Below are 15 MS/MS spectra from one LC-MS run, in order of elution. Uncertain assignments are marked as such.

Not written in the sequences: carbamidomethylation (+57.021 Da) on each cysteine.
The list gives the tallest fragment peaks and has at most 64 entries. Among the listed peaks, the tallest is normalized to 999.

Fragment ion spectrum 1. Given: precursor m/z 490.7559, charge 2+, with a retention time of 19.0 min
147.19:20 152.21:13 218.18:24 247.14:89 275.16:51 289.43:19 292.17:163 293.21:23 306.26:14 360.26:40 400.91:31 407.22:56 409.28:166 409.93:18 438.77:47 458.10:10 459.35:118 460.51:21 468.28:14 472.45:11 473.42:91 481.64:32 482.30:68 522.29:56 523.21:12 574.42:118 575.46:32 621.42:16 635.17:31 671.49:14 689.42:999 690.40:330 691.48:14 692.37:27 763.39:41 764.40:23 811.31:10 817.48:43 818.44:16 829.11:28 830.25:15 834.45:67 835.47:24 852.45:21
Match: YKDDVAAAK
Conf.: 0.99
Intensity explained: 78%
Backbone bonds with an ion: 8 of 8
Observed mass: 979.497 Da
Ion assignments:
147.19: y1+
218.18: y2+
275.16: b2-NH3+
292.17: b2+
360.26: y4+
407.22: b3+
409.28: y8++
459.35: y5+
460.51: y5+ 13C
522.29: b4+
523.21: b4+ 13C
574.42: y6+
575.46: y6+ 13C
689.42: y7+
690.40: y7+ 13C
692.37: b6+
763.39: b7+
764.40: b7+ 13C
834.45: b8+
835.47: b8+ 13C

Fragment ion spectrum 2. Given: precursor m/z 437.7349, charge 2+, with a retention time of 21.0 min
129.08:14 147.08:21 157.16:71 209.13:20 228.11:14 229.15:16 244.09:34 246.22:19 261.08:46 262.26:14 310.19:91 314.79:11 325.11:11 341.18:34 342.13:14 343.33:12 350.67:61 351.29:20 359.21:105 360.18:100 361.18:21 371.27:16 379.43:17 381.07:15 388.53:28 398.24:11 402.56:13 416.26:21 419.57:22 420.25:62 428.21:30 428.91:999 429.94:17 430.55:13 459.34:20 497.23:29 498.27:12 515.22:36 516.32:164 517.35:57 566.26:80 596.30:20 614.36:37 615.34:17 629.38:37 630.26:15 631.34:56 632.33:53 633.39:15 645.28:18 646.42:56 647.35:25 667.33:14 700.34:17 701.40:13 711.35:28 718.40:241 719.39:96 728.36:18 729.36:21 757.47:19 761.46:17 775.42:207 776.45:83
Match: VGSDGVVNK
Conf.: 0.99
Intensity explained: 65%
Backbone bonds with an ion: 8 of 8
Observed mass: 873.455 Da
Ion assignments:
147.08: y1+
157.16: b2+
261.08: y2+
341.18: b4-H2O+
359.21: b4+
416.26: b5+
428.91: parent-H2O++
497.23: b6-H2O+
515.22: b6+
516.32: y5+
517.35: y5+ 13C
631.34: y6+
711.35: b8-NH3+
718.40: y7+
719.39: y7+ 13C
775.42: y8+
776.45: y8+ 13C

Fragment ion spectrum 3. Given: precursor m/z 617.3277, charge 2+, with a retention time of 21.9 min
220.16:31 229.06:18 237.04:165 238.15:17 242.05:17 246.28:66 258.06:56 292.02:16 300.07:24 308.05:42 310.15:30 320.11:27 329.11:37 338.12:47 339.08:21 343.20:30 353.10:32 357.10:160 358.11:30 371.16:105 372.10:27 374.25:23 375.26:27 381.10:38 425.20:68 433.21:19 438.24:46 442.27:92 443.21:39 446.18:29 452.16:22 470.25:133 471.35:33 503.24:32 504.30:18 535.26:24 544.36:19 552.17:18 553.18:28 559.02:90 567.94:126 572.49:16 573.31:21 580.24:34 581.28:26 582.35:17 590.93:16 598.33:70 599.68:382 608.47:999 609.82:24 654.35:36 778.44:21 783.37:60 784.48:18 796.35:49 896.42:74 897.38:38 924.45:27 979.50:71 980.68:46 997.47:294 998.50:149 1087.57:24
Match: VHTIETDKYK
Conf.: 0.99
Intensity explained: 54%
Backbone bonds with an ion: 9 of 9
Observed mass: 1232.641 Da
Ion assignments:
237.04: b2+
320.11: b3-H2O+
338.12: b3+
433.21: b4-H2O+
438.24: y3+
535.26: y4-H2O+
553.18: y4+
559.02: y9-H2O++
567.94: y9++
580.24: b5+
608.47: parent-H2O++
654.35: y5+
783.37: y6+
784.48: y6+ 13C
796.35: b7+
924.45: b8+
979.50: y8-H2O+
980.68: y8-H2O+ 13C
997.47: y8+
998.50: y8+ 13C
1087.57: b9+

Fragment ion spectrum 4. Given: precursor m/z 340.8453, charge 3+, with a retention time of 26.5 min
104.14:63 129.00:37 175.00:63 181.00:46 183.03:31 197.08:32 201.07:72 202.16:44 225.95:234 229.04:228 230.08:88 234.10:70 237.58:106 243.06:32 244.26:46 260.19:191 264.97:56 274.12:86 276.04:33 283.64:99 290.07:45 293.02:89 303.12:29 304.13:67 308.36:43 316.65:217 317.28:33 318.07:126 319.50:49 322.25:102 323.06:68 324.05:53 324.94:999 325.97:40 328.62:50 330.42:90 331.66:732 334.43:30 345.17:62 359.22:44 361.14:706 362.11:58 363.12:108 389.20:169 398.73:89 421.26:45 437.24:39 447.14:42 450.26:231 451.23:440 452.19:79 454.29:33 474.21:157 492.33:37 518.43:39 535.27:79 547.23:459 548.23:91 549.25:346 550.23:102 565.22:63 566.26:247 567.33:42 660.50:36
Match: GFRLGEDAR
Conf.: 0.75
Observed mass: 1019.514 Da
Ion assignments:
175.00: y1+
237.58: b4++
274.12: y5++
330.42: y6++ or b6++
361.14: y3+ or b3+
474.21: b4+
547.23: y5+
548.23: y5+ 13C

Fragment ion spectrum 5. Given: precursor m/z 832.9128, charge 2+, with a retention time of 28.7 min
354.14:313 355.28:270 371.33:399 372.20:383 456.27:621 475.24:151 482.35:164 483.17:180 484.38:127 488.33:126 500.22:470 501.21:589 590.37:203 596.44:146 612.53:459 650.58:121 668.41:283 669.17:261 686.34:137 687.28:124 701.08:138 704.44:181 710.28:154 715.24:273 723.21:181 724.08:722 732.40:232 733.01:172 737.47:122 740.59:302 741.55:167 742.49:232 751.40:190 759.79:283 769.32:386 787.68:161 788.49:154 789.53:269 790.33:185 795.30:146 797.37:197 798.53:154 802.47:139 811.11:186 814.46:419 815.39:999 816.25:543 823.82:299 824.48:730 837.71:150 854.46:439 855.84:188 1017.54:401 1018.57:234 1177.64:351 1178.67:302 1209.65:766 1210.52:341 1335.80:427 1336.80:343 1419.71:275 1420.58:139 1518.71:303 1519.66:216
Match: SNQGTCYNQRPIVK
Conf.: 0.99
Intensity explained: 39%
Backbone bonds with an ion: 11 of 13
Observed mass: 1663.811 Da
Ion assignments:
456.27: y4+
488.33: b5+
612.53: y5+
668.41: y11++
732.40: y12++
740.59: y6+
741.55: y6+ 13C
789.53: y13++
823.82: parent-H2O++
854.46: y7+
1017.54: y8+
1018.57: y8+ 13C
1177.64: y9+
1178.67: y9+ 13C
1209.65: b10+
1210.52: b10+ 13C
1335.80: y11+
1336.80: y11+ 13C
1419.71: b12+
1420.58: b12+ 13C
1518.71: b13+
1519.66: b13+ 13C

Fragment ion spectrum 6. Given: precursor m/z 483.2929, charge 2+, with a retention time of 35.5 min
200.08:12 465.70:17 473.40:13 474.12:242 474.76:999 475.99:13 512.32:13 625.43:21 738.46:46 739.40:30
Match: QVILEHVK
Conf.: 0.90
Intensity explained: 77%
Backbone bonds with an ion: 2 of 7
Observed mass: 964.571 Da
Ion assignments:
200.08: a2+
474.76: parent-H2O++
625.43: y5+
738.46: y6+

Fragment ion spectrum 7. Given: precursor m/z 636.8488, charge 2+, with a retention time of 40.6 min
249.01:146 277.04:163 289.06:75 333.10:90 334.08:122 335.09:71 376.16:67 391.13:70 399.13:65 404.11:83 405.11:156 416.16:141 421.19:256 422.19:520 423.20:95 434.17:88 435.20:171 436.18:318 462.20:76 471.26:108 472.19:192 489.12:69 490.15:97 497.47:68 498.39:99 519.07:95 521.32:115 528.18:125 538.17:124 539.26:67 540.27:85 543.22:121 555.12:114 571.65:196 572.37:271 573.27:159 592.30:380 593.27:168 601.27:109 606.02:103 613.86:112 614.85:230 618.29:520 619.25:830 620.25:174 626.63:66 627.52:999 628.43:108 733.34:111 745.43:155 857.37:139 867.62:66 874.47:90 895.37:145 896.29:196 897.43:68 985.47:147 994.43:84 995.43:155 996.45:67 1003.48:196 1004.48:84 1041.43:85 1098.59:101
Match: LREEISEQIR
Conf.: 0.99
Intensity explained: 21%
Backbone bonds with an ion: 6 of 9
Observed mass: 1271.683 Da
Ion assignments:
416.16: y3+
528.18: b4+
627.52: parent-H2O++
745.43: y6+
857.37: b7+
874.47: y7+
985.47: b8+
1003.48: y8+
1004.48: y8+ 13C
1098.59: b9+

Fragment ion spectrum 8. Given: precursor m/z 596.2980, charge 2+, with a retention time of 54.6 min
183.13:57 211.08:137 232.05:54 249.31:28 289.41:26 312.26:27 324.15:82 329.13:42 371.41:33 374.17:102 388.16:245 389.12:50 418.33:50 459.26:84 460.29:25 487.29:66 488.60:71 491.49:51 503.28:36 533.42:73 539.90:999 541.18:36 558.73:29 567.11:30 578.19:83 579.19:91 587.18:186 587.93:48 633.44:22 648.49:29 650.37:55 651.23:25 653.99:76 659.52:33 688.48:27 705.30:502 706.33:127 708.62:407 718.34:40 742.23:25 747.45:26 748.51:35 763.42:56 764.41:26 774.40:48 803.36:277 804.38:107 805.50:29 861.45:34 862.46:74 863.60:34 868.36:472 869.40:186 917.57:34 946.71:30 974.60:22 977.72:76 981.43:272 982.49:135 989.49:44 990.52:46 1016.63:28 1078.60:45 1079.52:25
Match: LPLYGDDEAAK
Conf.: 0.99
Intensity explained: 55%
Backbone bonds with an ion: 5 of 10
Observed mass: 1190.581 Da
Ion assignments:
183.13: a2+
211.08: b2+
324.15: b3+
418.33: y4+
459.26: a4+
487.29: b4+
539.90: y10++
587.18: parent-H2O++
705.30: y7+
706.33: y7+ 13C
774.40: b7+
868.36: y8+
869.40: y8+ 13C
981.43: y9+
982.49: y9+ 13C
1078.60: y10+
1079.52: y10+ 13C

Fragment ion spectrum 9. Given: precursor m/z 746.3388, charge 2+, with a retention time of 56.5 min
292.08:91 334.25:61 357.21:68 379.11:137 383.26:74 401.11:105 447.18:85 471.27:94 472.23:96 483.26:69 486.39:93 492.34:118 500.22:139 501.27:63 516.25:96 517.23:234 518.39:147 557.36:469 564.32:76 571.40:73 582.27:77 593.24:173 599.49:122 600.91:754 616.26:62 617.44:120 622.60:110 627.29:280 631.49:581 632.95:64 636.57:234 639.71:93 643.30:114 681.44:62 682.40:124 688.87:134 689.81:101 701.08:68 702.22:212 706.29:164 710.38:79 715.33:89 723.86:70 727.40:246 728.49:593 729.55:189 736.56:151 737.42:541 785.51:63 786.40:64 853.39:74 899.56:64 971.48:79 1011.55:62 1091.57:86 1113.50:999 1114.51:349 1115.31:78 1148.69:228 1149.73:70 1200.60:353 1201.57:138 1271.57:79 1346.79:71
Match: GYASPYM[Oxidation]ITDTEK
Conf.: 0.99
Intensity explained: 47%
Backbone bonds with an ion: 7 of 12
Observed mass: 1490.663 Da
Ion assignments:
292.08: b3+
379.11: b4+
492.34: y4+
557.36: y9++
593.24: y5+
600.91: y10++
627.29: y11-H2O++
636.57: y11++
706.29: y6+
737.42: parent-H2O++
786.40: b7+
853.39: y7+
899.56: b8+
1113.50: y9+
1114.51: y9+ 13C
1200.60: y10+
1201.57: y10+ 13C
1271.57: y11+

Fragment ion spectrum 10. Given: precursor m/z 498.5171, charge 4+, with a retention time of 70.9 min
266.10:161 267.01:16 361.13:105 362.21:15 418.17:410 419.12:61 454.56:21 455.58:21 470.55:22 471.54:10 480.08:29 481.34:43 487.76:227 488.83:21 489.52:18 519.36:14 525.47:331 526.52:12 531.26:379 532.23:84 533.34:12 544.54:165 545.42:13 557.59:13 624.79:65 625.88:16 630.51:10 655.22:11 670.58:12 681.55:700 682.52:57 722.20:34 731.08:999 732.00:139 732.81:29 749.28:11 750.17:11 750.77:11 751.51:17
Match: KVEAELGKDYDLVIGGER
Conf.: 0.90
Intensity explained: 86%
Backbone bonds with an ion: 5 of 17
Observed mass: 1990.039 Da
Ion assignments:
266.10: y5++
361.13: y3+
362.21: y3+ 13C
418.17: y4+
419.12: y4+ 13C
487.76: b13+++
525.47: b14+++
531.26: y5+
532.23: y5+ 13C
544.54: b15+++
624.79: b11++
681.55: b12++
731.08: b13++

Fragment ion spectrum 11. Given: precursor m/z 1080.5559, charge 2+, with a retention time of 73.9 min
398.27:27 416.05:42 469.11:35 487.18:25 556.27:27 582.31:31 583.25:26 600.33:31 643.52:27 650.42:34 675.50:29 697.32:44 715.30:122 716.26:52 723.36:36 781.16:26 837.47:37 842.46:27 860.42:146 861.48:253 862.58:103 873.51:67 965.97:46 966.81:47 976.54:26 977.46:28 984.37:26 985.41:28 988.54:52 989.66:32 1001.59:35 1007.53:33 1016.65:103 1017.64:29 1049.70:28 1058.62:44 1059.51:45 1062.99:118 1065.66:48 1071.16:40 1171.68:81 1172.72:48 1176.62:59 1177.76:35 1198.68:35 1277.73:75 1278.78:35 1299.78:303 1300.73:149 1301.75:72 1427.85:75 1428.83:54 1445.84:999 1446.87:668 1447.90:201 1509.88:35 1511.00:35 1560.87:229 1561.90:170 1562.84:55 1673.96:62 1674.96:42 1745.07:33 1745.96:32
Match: GGDSVALDPATVTDGESLKVTK
Conf.: 0.99
Intensity explained: 69%
Backbone bonds with an ion: 9 of 21
Observed mass: 2159.097 Da
Ion assignments:
398.27: b5-H2O+
487.18: b6+
582.31: b7-H2O+
600.33: b7+
675.50: y6+
697.32: b8-H2O+
715.30: b8+
716.26: b8+ 13C
837.47: y16++
861.48: y8+
862.58: y8+ 13C
976.54: y9+
984.37: b11+
1059.51: y10-H2O+
1065.66: b12-H2O+
1176.62: y11+
1177.76: y11+ 13C
1277.73: y12+
1278.78: y12+ 13C
1299.78: b14+
1300.73: b14+ 13C
1427.85: y14-H2O+
1445.84: y14+
1446.87: y14+ 13C
1560.87: y15+
1561.90: y15+ 13C
1673.96: y16+
1674.96: y16+ 13C
1745.07: y17+
1745.96: y17+ 13C

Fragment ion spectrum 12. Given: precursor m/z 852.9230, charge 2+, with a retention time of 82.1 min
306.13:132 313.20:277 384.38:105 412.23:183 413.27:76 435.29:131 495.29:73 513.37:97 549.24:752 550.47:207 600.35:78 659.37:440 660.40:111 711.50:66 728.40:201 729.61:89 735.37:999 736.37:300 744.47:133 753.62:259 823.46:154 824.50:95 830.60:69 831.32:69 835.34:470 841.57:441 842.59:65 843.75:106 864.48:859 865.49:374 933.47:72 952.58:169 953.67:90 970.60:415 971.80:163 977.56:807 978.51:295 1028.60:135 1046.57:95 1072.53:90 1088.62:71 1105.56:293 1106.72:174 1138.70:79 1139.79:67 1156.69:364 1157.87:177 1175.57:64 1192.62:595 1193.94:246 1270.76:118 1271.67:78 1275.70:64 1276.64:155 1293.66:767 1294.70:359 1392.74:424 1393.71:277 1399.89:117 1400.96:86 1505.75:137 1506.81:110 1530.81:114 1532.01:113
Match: AQIVTSQLEWNEMR
Conf.: 0.99
Intensity explained: 84%
Backbone bonds with an ion: 12 of 13
Observed mass: 1703.831 Da
Ion assignments:
306.13: y2+
313.20: b3+
384.38: a4+
412.23: b4+
435.29: y3+
495.29: b5-H2O+
513.37: b5+
549.24: y4+
600.35: b6+
711.50: b7-NH3+
728.40: b7+
735.37: y5+
736.37: y5+ 13C
744.47: y12-H2O++
753.62: y12++
823.46: b8-H2O+
841.57: b8+
842.59: b8+ 13C
864.48: y6+
865.49: y6+ 13C
952.58: b9-H2O+
953.67: b9-H2O+ 13C
970.60: b9+
971.80: b9+ 13C
977.56: y7+
978.51: y7+ 13C
1088.62: y8-NH3+
1105.56: y8+
1106.72: y8+ 13C
1138.70: b10-H2O+
1156.69: b10+
1157.87: b10+ 13C
1175.57: y9-NH3+
1192.62: y9+
1270.76: b11+
1271.67: b11+ 13C
1275.70: y10-H2O+
1276.64: y10-NH3+
1293.66: y10+
1294.70: y10+ 13C
1392.74: y11+
1393.71: y11+ 13C
1399.89: b12+
1400.96: b12+ 13C
1505.75: y12+
1506.81: y12+ 13C
1530.81: b13+
1532.01: b13+ 13C

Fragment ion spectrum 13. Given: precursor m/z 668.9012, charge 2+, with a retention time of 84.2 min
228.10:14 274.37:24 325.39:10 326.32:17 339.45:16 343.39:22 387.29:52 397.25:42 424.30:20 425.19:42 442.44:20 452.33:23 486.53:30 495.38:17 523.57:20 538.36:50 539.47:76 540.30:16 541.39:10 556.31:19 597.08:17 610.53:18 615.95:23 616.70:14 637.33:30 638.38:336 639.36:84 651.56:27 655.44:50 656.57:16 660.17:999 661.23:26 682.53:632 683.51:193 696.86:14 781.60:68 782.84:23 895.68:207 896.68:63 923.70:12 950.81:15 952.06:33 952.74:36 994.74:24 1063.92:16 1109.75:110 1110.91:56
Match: QVDVNVPVVIVR
Conf.: 0.99
Intensity explained: 87%
Backbone bonds with an ion: 8 of 11
Observed mass: 1335.788 Da
Ion assignments:
274.37: y2+
343.39: b3+
387.29: y3+
424.30: b4-H2O+
425.19: b4-NH3+
486.53: y4+
538.36: b5-H2O+
539.47: b5-NH3+
540.30: b5-NH3+ 13C
637.33: b6-H2O+
638.38: b6-NH3+
639.36: b6-NH3+ 13C
655.44: b6+
656.57: b6+ 13C
660.17: parent-H2O++
682.53: y6+
683.51: y6+ 13C
781.60: y7+
895.68: y8+
896.68: y8+ 13C
994.74: y9+
1109.75: y10+
1110.91: y10+ 13C

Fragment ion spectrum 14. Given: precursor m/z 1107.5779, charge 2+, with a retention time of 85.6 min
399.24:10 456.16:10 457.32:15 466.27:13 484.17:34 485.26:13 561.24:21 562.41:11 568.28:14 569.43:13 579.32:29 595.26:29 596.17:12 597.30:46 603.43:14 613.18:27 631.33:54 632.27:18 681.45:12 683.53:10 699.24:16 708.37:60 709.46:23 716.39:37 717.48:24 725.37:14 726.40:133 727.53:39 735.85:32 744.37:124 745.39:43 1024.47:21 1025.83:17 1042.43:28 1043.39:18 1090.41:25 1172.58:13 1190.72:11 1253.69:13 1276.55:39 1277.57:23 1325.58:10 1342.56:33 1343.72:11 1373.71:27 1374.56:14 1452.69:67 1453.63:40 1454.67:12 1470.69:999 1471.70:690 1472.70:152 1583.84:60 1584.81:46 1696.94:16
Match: FPATTLIPPSFPGYYDKTAK
Conf.: 0.90
Intensity explained: 80%
Backbone bonds with an ion: 7 of 19
Observed mass: 2213.141 Da
Ion assignments:
595.26: y10++
613.18: b6-H2O+
631.33: b6+
632.27: b6+ 13C
708.37: y6-NH3+
709.46: y6-NH3+ 13C
716.39: a7+
725.37: y6+
726.40: b7-H2O+
727.53: b7-H2O+ 13C
735.85: y13++
744.37: b7+
745.39: b7+ 13C
1024.47: y9-H2O+
1042.43: y9+
1043.39: y9+ 13C
1276.55: y11+
1277.57: y11+ 13C
1373.71: y12+
1374.56: y12+ 13C
1452.69: y13-H2O+
1470.69: y13+
1471.70: y13+ 13C
1583.84: y14+
1584.81: y14+ 13C

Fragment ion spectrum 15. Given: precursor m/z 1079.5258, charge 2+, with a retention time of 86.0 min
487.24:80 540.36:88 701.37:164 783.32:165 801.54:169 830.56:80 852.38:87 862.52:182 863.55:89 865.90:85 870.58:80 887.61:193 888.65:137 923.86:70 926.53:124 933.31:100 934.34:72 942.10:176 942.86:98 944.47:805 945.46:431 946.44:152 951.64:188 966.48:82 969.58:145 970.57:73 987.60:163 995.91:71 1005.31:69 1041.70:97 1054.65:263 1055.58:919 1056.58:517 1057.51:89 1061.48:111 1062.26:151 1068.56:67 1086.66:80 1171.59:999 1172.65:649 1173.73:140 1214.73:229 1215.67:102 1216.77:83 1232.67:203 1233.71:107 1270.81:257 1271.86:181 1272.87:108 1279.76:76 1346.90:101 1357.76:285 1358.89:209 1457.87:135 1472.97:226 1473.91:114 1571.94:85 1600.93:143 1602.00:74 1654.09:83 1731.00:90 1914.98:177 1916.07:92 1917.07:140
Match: EWLEQDSVVQGGELTGWPK
Conf.: 0.99
Intensity explained: 70%
Backbone bonds with an ion: 13 of 18
Observed mass: 2157.037 Da
Ion assignments:
487.24: y4+
540.36: b4-H2O+
701.37: y6+
783.32: b6-H2O+
801.54: b6+
830.56: y7+
865.90: y16++
870.58: b7-H2O+ or y8-NH3+
887.61: y8+
926.53: y9-H2O+
944.47: y9+
945.46: y9+ 13C
969.58: b8-H2O+
987.60: b8+
1054.65: y10-H2O+
1055.58: y10-NH3+
1056.58: y10-NH3+ 13C
1068.56: b9-H2O+
1086.66: b9+
1171.59: y11+
1172.65: y11+ 13C
1214.73: b10+
1215.67: b10+ 13C
1270.81: y12+
1357.76: y13+
1358.89: y13+ 13C
1457.87: b13+
1472.97: y14+
1473.91: y14+ 13C
1600.93: y15+
1602.00: y15+ 13C
1914.98: b17+
1916.07: b17+ 13C

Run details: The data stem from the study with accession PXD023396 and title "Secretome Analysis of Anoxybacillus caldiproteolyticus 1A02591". The sample under study is from Thermaerobacillus caldiproteolyticus. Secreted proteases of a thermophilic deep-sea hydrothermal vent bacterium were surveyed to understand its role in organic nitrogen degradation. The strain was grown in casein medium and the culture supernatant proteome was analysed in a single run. Culture supernatant after 12 h at 55°C in casein medium; proteins precipitated with TCA/acetone, denatured in guanidine-HCl, reduced, alkylated, trypsin digested, ZipTip C18 desalted; LC-MS/MS on LTQ Orbitrap Elite. Recorded for this sample: strain: 1A02591; material: culture supernatant (secretome); medium: casein medium (0.3% casein, 0.2% yeast extract, artificial seawater, pH 7.5); time: 12 h growth at 55°C; extract: TCA/acetone precipitated proteins, trypsin digest; genome: JAEILW000000000. Digestion was done with trypsin. Instrument: LTQ Orbitrap Elite; fragmentation: CID. Expect fragment mass errors of up to 0.5 m/z.